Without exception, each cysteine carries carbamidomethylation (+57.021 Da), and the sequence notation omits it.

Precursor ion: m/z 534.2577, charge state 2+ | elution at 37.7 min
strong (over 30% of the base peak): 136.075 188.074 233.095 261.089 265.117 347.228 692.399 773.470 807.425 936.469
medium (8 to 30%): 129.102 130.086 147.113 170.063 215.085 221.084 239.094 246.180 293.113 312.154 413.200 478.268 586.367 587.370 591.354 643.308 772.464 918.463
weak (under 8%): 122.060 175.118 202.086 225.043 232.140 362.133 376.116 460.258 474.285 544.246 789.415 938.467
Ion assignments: y1 at 147.113, y2 at 246.180, y3 at 347.228, y4 at 478.268, y5 at 591.354, y6 at 692.399, y7 at 807.425, y8 at 936.469, b2 at 261.089, b3 at 376.116, y1-H2O at 129.102, y1-NH3 at 130.086, y4-H2O at 460.258, y7-H2O at 789.415, y8-H2O at 918.463, a2 at 233.095
Top candidate: MEDTLMTVK 0.99
Modifications: none | Formula: C44H78N10O16S2 | Calculated monoisotopic mass: 1066.5039 Da | Mass error: -2.8 ppm | Share of listed intensity explained: 50% | Bonds covered: 8 of 8 | Species: Homo sapiens

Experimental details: Organism of origin: Homo sapiens. Fragmentation = HCD.